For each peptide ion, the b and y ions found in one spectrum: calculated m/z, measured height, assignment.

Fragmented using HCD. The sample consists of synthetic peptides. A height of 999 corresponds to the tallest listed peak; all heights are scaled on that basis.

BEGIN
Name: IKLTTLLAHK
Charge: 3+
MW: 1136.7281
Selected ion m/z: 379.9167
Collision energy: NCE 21
- 147.113 / 53 "y(1)"
- 178.108 / 25 "y(3)²⁺"
- 234.650 / 205 "y(4)²⁺"
- 242.186 / 101 "b(2)"
- 279.186 / 52 "b(5)²⁺"
- 284.172 / 147 "y(2)"
- 291.192 / 128 "y(5)²⁺"
- 335.729 / 70 "b(6)²⁺"
- 341.716 / 50 "y(6)²⁺"
- 355.209 / 547 "y(3)"
- 355.270 / 24 "b(3)"
- 392.240 / 69 "y(7)²⁺"
- 448.782 / 652 "y(8)²⁺"
- 456.318 / 35 "b(4)"
- 468.293 / 999 "y(4)"
- 496.319 / 25 "b(9)²⁺"
- 512.829 / 730 "y(9)²⁺"
- 557.366 / 344 "b(5)"
- 581.377 / 222 "y(5)"
- 670.450 / 325 "b(6)"
- 682.425 / 143 "y(6)"
- 783.472 / 106 "y(7)"
- 854.571 / 10 "b(8)"
- 896.556 / 34 "y(8)"
END

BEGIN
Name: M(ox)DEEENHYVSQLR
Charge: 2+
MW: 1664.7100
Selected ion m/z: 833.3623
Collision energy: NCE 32
- 175.119 / 596 "y(1)"
- 263.070 / 338 "b(2)"
- 288.203 / 177 "y(2)"
- 392.112 / 386 "b(3)"
- 416.262 / 164 "y(3)"
- 451.746 / 131 "y(7)²⁺"
- 503.294 / 878 "y(4)"
- 508.767 / 74 "y(8)²⁺"
- 521.155 / 113 "b(4)"
- 573.289 / 87 "y(9)²⁺"
- 602.362 / 807 "y(5)"
- 637.810 / 191 "y(10)²⁺"
- 702.331 / 497 "y(11)²⁺"
- 759.845 / 154 "y(12)²⁺"
- 764.240 / 50 "b(6)"
- 765.425 / 999 "y(6)"
- 901.299 / 108 "b(7)"
- 902.484 / 716 "y(7)"
- 1016.527 / 518 "y(8)"
- 1064.363 / 134 "b(8)"
- 1145.570 / 334 "y(9)"
- 1163.431 / 92 "b(9)"
- 1274.612 / 217 "y(10)"
- 1403.655 / 81 "y(11)"
- 1518.682 / 79 "y(12)"
END

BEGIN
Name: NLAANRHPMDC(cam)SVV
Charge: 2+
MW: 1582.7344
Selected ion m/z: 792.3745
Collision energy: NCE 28
- 217.155 / 69 "y(2)"
- 228.134 / 352 "b(2)"
- 299.171 / 225 "b(3)"
- 370.208 / 56 "b(4)"
- 437.736 / 48 "b(8)²⁺"
- 464.217 / 72 "y(4)"
- 503.256 / 74 "b(9)²⁺"
- 560.769 / 514 "b(10)²⁺"
- 640.353 / 300 "b(6)"
- 640.785 / 508 "b(11)²⁺"
- 678.811 / 104 "y(12)²⁺"
- 684.301 / 772 "b(12)²⁺"
- 733.835 / 397 "b(13)²⁺"
- 735.353 / 58 "y(13)²⁺"
- 777.411 / 999 "b(7)"
- 807.338 / 386 "y(7)"
- 944.396 / 56 "y(8)"
- 1005.505 / 174 "b(9)"
- 1100.498 / 169 "y(9)"
- 1120.532 / 205 "b(10)"
- 1214.541 / 142 "y(10)"
- 1285.578 / 191 "y(11)"
- 1356.615 / 254 "y(12)"
END

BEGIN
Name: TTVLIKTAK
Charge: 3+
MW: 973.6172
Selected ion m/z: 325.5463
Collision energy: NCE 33
- 147.113 / 409 "y(1)"
- 203.103 / 128 "b(2)"
- 218.150 / 305 "y(2)"
- 224.150 / 15 "y(4)²⁺"
- 280.692 / 31 "y(5)²⁺"
- 302.171 / 39 "b(3)"
- 319.198 / 999 "y(3)"
- 337.234 / 143 "y(6)²⁺"
- 379.245 / 20 "b(7)²⁺"
- 386.768 / 54 "y(7)²⁺"
- 437.292 / 6 "y(8)²⁺"
- 447.293 / 660 "y(4)"
- 560.377 / 524 "y(5)"
- 656.434 / 21 "b(6)"
- 673.461 / 478 "y(6)"
- 772.529 / 18 "y(7)"
END

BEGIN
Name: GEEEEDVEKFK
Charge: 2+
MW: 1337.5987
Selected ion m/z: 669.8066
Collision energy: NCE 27
- 147.113 / 226 "y(1)"
- 187.071 / 827 "b(2)"
- 294.181 / 365 "y(2)"
- 316.114 / 299 "b(3)"
- 422.276 / 299 "y(3)"
- 445.157 / 171 "b(4)"
- 512.253 / 182 "y(8)²⁺"
- 551.319 / 258 "y(4)"
- 574.199 / 94 "b(5)"
- 576.775 / 999 "y(9)²⁺"
- 641.296 / 132 "y(10)²⁺"
- 650.387 / 334 "y(5)"
- 689.226 / 160 "b(6)"
- 765.414 / 460 "y(6)"
- 788.294 / 148 "b(7)"
- 894.457 / 609 "y(7)"
- 917.337 / 117 "b(8)"
- 1023.499 / 573 "y(8)"
- 1045.432 / 39 "b(9)"
- 1152.542 / 413 "y(9)"
- 1192.500 / 162 "b(10)"
END

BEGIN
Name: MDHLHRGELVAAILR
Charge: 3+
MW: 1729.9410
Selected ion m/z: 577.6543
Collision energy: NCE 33
- 175.119 / 184 "y(1)"
- 201.147 / 3 "y(3)²⁺"
- 236.666 / 3 "y(4)²⁺"
- 247.075 / 34 "b(2)"
- 272.184 / 10 "y(5)²⁺"
- 288.203 / 31 "y(2)"
- 321.719 / 6 "y(6)²⁺"
- 378.261 / 2 "y(7)²⁺"
- 384.134 / 335 "b(3)"
- 395.693 / 42 "b(6)²⁺"
- 401.287 / 57 "y(3)"
- 424.203 / 20 "b(7)²⁺"
- 472.324 / 167 "y(4)"
- 488.725 / 278 "b(8)²⁺"
- 497.218 / 75 "b(4)"
- 543.361 / 443 "y(5)"
- 545.267 / 246 "b(9)²⁺"
- 549.343 / 210 "y(10)²⁺"
- 594.801 / 117 "b(10)²⁺"
- 617.873 / 999 "y(11)²⁺"
- 630.319 / 107 "b(11)²⁺"
- 634.277 / 18 "b(5)"
- 642.430 / 192 "y(6)"
- 665.838 / 93 "b(12)²⁺"
- 674.415 / 791 "y(12)²⁺"
- 722.380 / 13 "b(13)²⁺"
- 742.944 / 252 "y(13)²⁺"
- 755.514 / 82 "y(7)"
- 778.922 / 2 "b(14)²⁺"
- 790.378 / 3 "b(6)"
- 800.458 / 180 "y(14)²⁺"
- 884.556 / 13 "y(8)"
- 941.578 / 65 "y(9)"
- 976.442 / 22 "b(8)"
- 1089.526 / 17 "b(9)"
- 1188.594 / 5 "b(10)"
- 1330.668 / 6 "b(12)"
- 1443.753 / 2 "b(13)"
END

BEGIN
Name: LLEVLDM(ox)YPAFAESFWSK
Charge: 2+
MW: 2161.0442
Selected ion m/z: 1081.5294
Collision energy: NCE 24
- 147.113 / 23 "y(1)"
- 227.175 / 172 "b(2)"
- 234.145 / 106 "y(2)"
- 356.218 / 397 "b(3)"
- 420.224 / 185 "y(3)"
- 455.286 / 411 "b(4)"
- 567.293 / 90 "y(4)"
- 568.370 / 139 "b(5)"
- 654.325 / 150 "y(5)"
- 683.397 / 117 "b(6)"
- 783.367 / 107 "y(6)"
- 830.433 / 141 "b(7)"
- 854.390 / 282 "y(14)²⁺"
- 854.404 / 282 "y(7)"
- 903.924 / 72 "y(15)²⁺"
- 968.445 / 38 "y(16)²⁺"
- 993.496 / 270 "b(8)"
- 1001.473 / 78 "y(8)"
- 1072.510 / 136 "y(9)"
- 1169.563 / 999 "y(10)"
- 1308.654 / 41 "b(11)"
- 1332.626 / 280 "y(11)"
- 1479.661 / 95 "y(12)"
- 1594.688 / 310 "y(13)"
- 1707.772 / 177 "y(14)"
END

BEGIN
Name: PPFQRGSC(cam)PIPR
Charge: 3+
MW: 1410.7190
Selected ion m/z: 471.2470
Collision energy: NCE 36
- 175.119 / 103 "y(1)"
- 195.113 / 10 "b(2)"
- 241.658 / 7 "y(4)²⁺"
- 272.172 / 130 "y(2)"
- 385.701 / 9 "b(7)²⁺"
- 465.716 / 47 "b(8)²⁺"
- 471.751 / 30 "y(8)²⁺"
- 482.309 / 141 "y(4)"
- 535.780 / 134 "y(9)²⁺"
- 609.314 / 433 "y(10)²⁺"
- 642.339 / 27 "y(5)"
- 657.840 / 999 "y(11)²⁺"
- 729.371 / 14 "y(6)"
- 786.393 / 97 "y(7)"
END